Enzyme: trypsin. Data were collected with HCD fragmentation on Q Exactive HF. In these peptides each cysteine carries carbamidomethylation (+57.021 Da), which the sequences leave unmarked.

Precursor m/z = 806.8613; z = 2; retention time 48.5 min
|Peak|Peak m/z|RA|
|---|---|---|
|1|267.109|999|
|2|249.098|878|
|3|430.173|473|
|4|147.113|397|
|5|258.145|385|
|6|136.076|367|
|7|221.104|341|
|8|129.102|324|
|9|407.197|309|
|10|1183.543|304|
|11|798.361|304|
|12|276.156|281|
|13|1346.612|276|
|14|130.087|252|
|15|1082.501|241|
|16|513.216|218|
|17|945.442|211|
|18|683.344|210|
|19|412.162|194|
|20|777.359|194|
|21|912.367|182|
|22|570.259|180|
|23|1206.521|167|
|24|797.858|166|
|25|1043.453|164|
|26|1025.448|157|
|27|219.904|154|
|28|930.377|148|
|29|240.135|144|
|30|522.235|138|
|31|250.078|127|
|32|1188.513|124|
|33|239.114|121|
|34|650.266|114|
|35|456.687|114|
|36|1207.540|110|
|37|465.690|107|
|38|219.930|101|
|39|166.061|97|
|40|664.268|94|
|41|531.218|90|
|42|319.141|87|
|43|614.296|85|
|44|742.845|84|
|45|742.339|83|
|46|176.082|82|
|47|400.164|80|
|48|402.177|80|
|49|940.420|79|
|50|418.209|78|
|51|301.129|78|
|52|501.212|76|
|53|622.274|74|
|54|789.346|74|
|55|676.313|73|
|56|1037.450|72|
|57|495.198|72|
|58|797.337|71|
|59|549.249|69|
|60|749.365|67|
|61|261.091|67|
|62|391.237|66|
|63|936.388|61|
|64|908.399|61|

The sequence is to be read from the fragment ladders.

The 2+ precursor at m/z 806.8613 corresponds to a neutral mass of 1611.708 Da.

Reading the y ions from the C-terminus, with water plus a proton (19.018) as the start:
y1 147.113: +128.095 = K
y2 276.156: +129.043 = E
y3 407.197: +131.041 = M
y4 570.259: +163.062 = Y
y5 683.344: +113.085 = L/I
y7 945.442: +262.098 = perhaps D + F, or M + M (order unknown)
y8 1082.501: +137.059 = H
y9 1183.543: +101.042 = T
y10 1346.612: +163.069 = Y
Last y -> MH+ (whole peptide): 266.10 = perhaps E + H (order unknown)

b series, N-terminal residue first, counted from a proton (1.007):
b2 267.109: +266.102 = perhaps E + H (order unknown)
b3 430.173: +163.064 = Y
b4 531.218: +101.045 = T
b 930.377: +399.159 = a gap, not read here
b 1043.453: +113.076 = L/I
b 1206.521: +163.068 = Y
Gap between the last b ion and the whole peptide (MH+, less water): 388.18 = a gap, not read here

What the steps support is [gap 266.102]YTH[gap 262.098]LYMEK; they leave the rest open. L = Leu or Ile.

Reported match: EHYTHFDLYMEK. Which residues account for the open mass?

EH accounts for the 266.102 gap (calc. 266.102).
FD accounts for the 262.098 gap (calc. 262.095).
The whole peptide comes to 1611.703 Da, against 1611.708 measured.

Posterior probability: 99%
Annotation: {"267.109": "b2", "249.098": "b2-H2O", "430.173": "b3", "147.113": "y1", "258.145": "y2-H2O", "136.076": "Y immonium", "129.102": "y1-H2O", "407.197": "y3", "1183.543": "y9", "798.361": "precursor-H2O 2+ iso1", "276.156": "y2", "1346.612": "y10", "130.087": "y1-NH3", "1082.501": "y8", "945.442": "y7", "683.344": "y5", "412.162": "b3-H2O", "912.367": "b7-H2O", "570.259": "y4", "1206.521": "b9", "797.858": "precursor-H2O 2+", "1043.453": "b8", "1025.448": "b8-H2O", "930.377": "b7", "522.235": "b8 2+", "1188.513": "b9-H2O", "239.114": "a2", "650.266": "b5-H2O", "456.687": "b7-H2O 2+", "465.690": "b7 2+", "531.218": "b4", "742.845": "y11 2+ iso1", "742.339": "y11 2+", "400.164": "internal-HFD", "402.177": "a3", "301.129": "internal-HY", "501.212": "internal-THFD", "797.337": "b6-H2O", "549.249": "internal-YTHF", "261.091": "internal-ME"}